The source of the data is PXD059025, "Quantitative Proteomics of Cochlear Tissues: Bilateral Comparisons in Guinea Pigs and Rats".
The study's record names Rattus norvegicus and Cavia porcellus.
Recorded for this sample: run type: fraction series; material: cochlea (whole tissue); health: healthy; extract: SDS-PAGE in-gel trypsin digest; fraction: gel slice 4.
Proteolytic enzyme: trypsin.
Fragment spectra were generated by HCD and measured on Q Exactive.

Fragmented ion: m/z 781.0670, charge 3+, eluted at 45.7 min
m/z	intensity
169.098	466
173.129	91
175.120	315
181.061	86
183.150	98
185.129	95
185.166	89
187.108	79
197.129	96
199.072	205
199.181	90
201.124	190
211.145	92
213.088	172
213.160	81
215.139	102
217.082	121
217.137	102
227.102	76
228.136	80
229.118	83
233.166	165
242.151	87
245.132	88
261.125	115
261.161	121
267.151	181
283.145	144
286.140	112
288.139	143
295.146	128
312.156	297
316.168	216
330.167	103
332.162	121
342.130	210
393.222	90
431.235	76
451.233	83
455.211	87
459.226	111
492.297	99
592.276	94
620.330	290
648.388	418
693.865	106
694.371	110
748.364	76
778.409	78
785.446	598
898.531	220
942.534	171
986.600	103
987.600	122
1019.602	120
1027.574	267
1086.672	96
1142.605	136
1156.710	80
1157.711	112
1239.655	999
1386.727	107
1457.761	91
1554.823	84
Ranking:
  ESLFFYPAFPDEIHGVFAVR (confidence 99%)
Calculated monoisotopic mass: 2340.1579 Da
Precursor mass error: +9.1 ppm
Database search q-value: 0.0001
Source protein: Arylsulfatase A (ARSA, H0VA23)
Position in protein: 371-390
Protein's organism: Cavia porcellus
Measured neutral mass: 2340.179 Da
Order not shown by the fragments: E1-S2, F4-Y6, G15-V16, F17-V19
Labelled peaks: 169.098 (internal PA) | 173.129 (internal SL-28) | 175.120 (y1) | 199.072 (b2-18) | 201.124 (internal SL) | 213.088 (internal PD) | 217.082 (b2) | 217.137 (internal FP-28) | 233.166 (internal LF-28) | 245.132 (internal FP) | 261.125 (internal YP) | 261.161 (internal LF) | 267.151 (internal FF-28) | 295.146 (internal FF) | 312.156 (b3-18) | 316.168 (internal PAF) | 330.167 (b3) | 332.162 (internal YPA) | 342.130 (internal PDE) | 393.222 (y7^2) | 459.226 (b4-18) | 492.297 (y4) | 592.276 (internal PDEIH) | 620.330 (y11^2) | 648.388 (y6) | 693.865 (y12^2) | 694.371 (y12^2 13C) | 785.446 (y7) | 898.531 (y8) | 1027.574 (y9) | 1142.605 (y10) | 1239.655 (y11) | 1386.727 (y12) | 1457.761 (y13) | 1554.823 (y14)